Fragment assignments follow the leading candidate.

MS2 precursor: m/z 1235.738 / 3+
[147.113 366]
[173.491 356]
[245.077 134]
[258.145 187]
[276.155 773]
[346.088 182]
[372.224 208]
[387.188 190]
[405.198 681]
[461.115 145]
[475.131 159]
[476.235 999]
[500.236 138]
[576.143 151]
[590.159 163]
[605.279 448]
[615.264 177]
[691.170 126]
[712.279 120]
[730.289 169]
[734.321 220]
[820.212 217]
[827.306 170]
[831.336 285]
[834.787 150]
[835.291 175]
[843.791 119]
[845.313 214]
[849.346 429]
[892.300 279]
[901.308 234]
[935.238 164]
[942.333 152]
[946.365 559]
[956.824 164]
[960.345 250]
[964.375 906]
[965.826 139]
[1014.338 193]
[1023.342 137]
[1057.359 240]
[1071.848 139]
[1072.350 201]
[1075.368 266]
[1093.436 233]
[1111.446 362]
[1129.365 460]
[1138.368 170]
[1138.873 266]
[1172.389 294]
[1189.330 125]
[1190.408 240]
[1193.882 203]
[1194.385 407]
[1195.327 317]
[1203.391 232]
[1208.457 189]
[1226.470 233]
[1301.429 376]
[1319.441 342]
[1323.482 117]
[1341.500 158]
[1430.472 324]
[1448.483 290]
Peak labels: 147.113 is y1, 276.155 is y2, 405.198 is y3, 476.235 is y4, 605.279 is y5, 734.321 is y6, 849.346 is y7, 964.375 is y8, 1111.446 is y9, 1226.470 is y10, 1341.500 is y11, 843.791 is y14²⁺, 901.308 is y15²⁺, 965.826 is y16²⁺, 1023.342 is y17²⁺, 1071.848 is y18²⁺, 1129.365 is y19²⁺, 1193.882 is y20²⁺, 500.236 is b5, 615.264 is b6, 730.289 is b7, 845.313 is b8, 960.345 is b9, 1075.368 is b10, 1190.408 is b11, 1319.441 is b12, 1448.483 is b13, 258.145 is y2-H2O, 387.188 is y3-H2O, 831.336 is y7-H2O, 946.365 is y8-H2O, 1093.436 is y9-H2O, 1208.457 is y10-H2O, 1323.482 is y11-H2O, 834.787 is y14-H2O²⁺, 892.300 is y15-H2O²⁺, 956.824 is y16-H2O²⁺, 1014.338 is y17-H2O²⁺, 712.279 is b7-H2O, 827.306 is b8-H2O, 942.333 is b9-H2O, 1057.359 is b10-H2O, 1172.389 is b11-H2O, 1301.429 is b12-H2O, 1430.472 is b13-H2O, 245.077 is int. DE, 346.088 is int. DDD, 461.115 is int. DDDD, 475.131 is int. DEDD, 835.291 is y14-H2O²⁺ M+1, 1072.350 is y18²⁺ M+1, 1194.385 is y20²⁺ M+1
First choice: LAADEDDDDDDEEDD[-18.0106]DEDDDDDDFDDEEAEEK
ID confidence: 15%
Other candidates: LAADEDDDDDDEEDDDED[-18.0106]DDDDDFDDEEAEEK 15%; LAADEDDDDDDEEDDD[-18.0106]EDDDDDDFDDEEAEEK 15%; LAADEDDDDDDEED[-18.0106]DDEDDDDDDFDDEEAEEK 10%
Observed mass: 3704.192 Da

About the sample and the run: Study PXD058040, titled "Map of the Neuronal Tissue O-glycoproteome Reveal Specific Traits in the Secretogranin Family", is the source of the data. Sample species: Homo sapiens. Conditions of this sample: strain: SH-SY5Y; material: conditioned culture medium (secretome); genotype: wild type; medium: serum-free RPMI. Proteins were cut into peptides with trypsin. Fragmentation was carried out by HCD, with Orbitrap Fusion as the instrument.